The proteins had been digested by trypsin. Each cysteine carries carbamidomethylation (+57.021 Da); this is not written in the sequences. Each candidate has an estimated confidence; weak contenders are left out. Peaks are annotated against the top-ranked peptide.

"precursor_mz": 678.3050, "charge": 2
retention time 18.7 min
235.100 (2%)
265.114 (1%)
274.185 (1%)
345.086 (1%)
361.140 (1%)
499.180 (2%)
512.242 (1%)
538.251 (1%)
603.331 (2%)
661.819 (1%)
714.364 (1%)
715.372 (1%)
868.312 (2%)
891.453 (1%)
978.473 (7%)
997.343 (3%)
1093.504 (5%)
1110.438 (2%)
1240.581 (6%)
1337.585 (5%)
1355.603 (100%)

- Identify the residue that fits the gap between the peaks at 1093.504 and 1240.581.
  A difference of 147.077 is observed; it matches phenylalanine (F), residue mass 147.068.

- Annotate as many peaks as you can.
  prec = 1355.603; y8 = 978.473; y10 = 1240.581; y9 = 1093.504; b8 = 997.343; b7 = 868.312; y5 = 603.331; b8^2 = 499.180; b9 = 1110.438; y7 = 891.453; y9-H2O^2 = 538.251

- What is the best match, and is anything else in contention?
  DFDSCKDEIVK
Probability correct: 99%

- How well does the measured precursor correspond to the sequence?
  Taking 678.3110 as the calculated m/z, the error equals -8.9 ppm.